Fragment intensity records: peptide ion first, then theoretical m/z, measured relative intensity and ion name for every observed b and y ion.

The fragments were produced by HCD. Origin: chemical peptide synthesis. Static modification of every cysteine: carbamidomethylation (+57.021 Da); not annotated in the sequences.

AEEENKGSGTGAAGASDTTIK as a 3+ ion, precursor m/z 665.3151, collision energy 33
147.113 8 y(1)
201.087 53 b(2)
260.197 7 y(2)
330.130 8 b(3)
361.245 7 y(3)
368.198 2 y(7)^2
396.709 1 y(8)^2
432.227 5 y(9)^2
451.696 1 b(9)^2
459.172 4 b(4)
462.292 15 y(4)
502.220 4 b(10)^2
530.731 10 b(11)^2
566.249 6 b(12)^2
577.319 9 y(5)
601.768 1 b(13)^2
647.318 1 y(15)^2
664.351 36 y(6)
701.310 2 b(6)
711.365 4 y(16)^2
735.388 22 y(7)
758.332 3 b(7)
768.387 4 y(17)^2
792.410 100 y(8)
817.350 1 b(18)^2
832.908 4 y(18)^2
845.364 4 b(8)
863.447 44 y(9)
897.429 15 y(19)^2
902.385 3 b(9)
934.484 7 y(10)
961.951 1 y(20)^2
991.505 11 y(11)
1003.433 3 b(10)
1060.454 7 b(11)
1092.553 1 y(12)
1131.491 6 b(12)
1149.575 2 y(13)
1202.528 1 b(13)
1236.607 1 y(14)
1259.550 1 b(14)
1293.628 4 y(15)

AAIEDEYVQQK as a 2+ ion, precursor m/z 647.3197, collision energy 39
143.081 42 b(2)
147.113 100 y(1)
275.171 25 y(2)
403.230 33 y(3)
502.298 25 y(4)
665.362 20 y(5)
794.404 17 y(6)
1038.474 30 y(8)

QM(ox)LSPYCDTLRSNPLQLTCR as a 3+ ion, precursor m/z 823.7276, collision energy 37
175.119 24 y(1)
276.101 13 b(2)
335.150 4 y(2)
436.197 11 y(3)
549.281 13 y(4)
677.340 8 y(5)
729.896 48 y(12)^2
787.409 14 y(13)^2
867.425 22 y(14)^2
887.477 32 y(7)
948.956 18 y(15)^2
997.483 100 y(16)^2
1001.520 9 y(8)
1040.999 36 y(17)^2
1088.552 19 y(9)
1097.541 36 y(18)^2

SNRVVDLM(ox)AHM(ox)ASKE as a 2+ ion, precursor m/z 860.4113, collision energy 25
276.155 6 y(2)
358.183 4 b(3)
363.187 10 y(3)
434.225 8 y(4)
556.320 9 b(5)
570.285 8 b(10)^2
581.260 14 y(5)
643.803 18 b(11)^2
671.347 60 b(6)
679.321 27 b(12)^2
718.319 5 y(6)
722.837 20 b(13)^2
759.874 5 y(13)^2
784.431 6 b(7)
786.885 100 b(14)^2
789.356 7 y(7)
931.467 10 b(8)
1002.504 14 b(9)
1049.475 27 y(9)
1139.563 14 b(10)
1164.502 7 y(10)

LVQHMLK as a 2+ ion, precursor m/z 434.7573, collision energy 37
147.113 100 y(1)
213.160 27 b(2)
260.197 37 y(2)
341.218 7 b(3)
378.215 6 y(6)^2
391.237 71 y(3)
478.277 22 b(4)
528.296 67 y(4)
609.318 26 b(5)
656.355 47 y(5)
755.423 37 y(6)